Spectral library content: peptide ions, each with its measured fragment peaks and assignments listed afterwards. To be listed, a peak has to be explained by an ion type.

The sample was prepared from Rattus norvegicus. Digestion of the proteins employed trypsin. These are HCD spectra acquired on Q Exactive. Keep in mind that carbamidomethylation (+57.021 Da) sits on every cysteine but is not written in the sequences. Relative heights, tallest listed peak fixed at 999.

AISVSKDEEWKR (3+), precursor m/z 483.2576
1. 157.133 (999) "a2+"
2. 158.092 (42) "y1-NH3+"
3. 159.091 (19) "imm. W"
4. 159.113 (507) "int. SV-CO"
5. 173.129 (29) "int. IS-CO"
6. 175.119 (295) "y1+"
7. 183.112 (34) "int. IS-H2O"
8. 185.129 (195) "b2+"
9. 187.107 (142) "int. SV"
10. 198.124 (28) "int. SK-H2O"
11. 201.123 (59) "int. IS"
12. 216.134 (168) "int. SK"
13. 254.148 (40) "b3-H2O+"
14. 272.163 (21) "b3+"
15. 303.214 (40) "y2+"
16. 489.291 (110) "y3+"
17. 495.752 (59) "y7++"
18. 539.270 (195) "y8++"
19. 588.797 (32) "y9++"
20. 618.330 (105) "y4+"
21. 632.320 (277) "y10++"
22. 747.382 (117) "y5+"
23. 862.403 (319) "y6+"
24. 990.505 (95) "y7+"
25. 1077.532 (298) "y8+"
ID confidence: 0.99

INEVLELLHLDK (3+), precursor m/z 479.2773
1. 147.113 (651) "y1+"
2. 211.107 (666) "b2-NH3+"
3. 228.135 (637) "b2+"
4. 262.139 (367) "y2+"
5. 343.161 (684) "int. NEV"
6. 357.172 (351) "b3+"
7. 512.279 (829) "y4+"
8. 625.361 (583) "y5+"
9. 738.451 (999) "y6+"
10. 867.487 (885) "y7+"
11. 980.569 (936) "y8+"
12. 1079.622 (415) "y9+"
ID confidence: 0.99

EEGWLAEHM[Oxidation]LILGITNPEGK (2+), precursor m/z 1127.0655
1. 147.113 (107) "y1+"
2. 159.092 (78) "imm. W"
3. 204.135 (271) "y2+"
4. 227.102 (119) "int. PE"
5. 284.124 (99) "int. PEG"
6. 316.113 (78) "b3+"
7. 333.178 (103) "y3+"
8. 357.193 (70) "int. GWL"
9. 412.222 (102) "y4-H2O+"
10. 430.229 (999) "y4+"
11. 474.195 (65) "a4+"
12. 484.181 (134) "b4-H2O+"
13. 502.197 (91) "b4+"
14. 544.273 (177) "y5+"
15. 615.286 (68) "b5+"
16. 645.317 (287) "y6+"
17. 815.428 (465) "y8+"
18. 928.509 (289) "y9+"
19. 952.412 (118) "b8+"
20. 969.523 (79) "y17++"
21. 1041.593 (150) "y10+"
22. 1062.552 (180) "y19++"
23. 1081.426 (74) "b9-H2O+"
24. 1095.059 (234) "precursor-CH4SO++"
25. 1099.468 (82) "b9+"
26. 1118.045 (83) "precursor-H2O++"
27. 1118.540 (185) "precursor-NH3++"
28. 1154.681 (88) "y11+"
29. 1212.535 (87) "b10+"
30. 1325.613 (221) "b11+"
31. 1438.749 (303) "y13+"
32. 1759.892 (112) "b16-CH4SO+"
33. 1823.870 (176) "b16+"
ID confidence: 0.99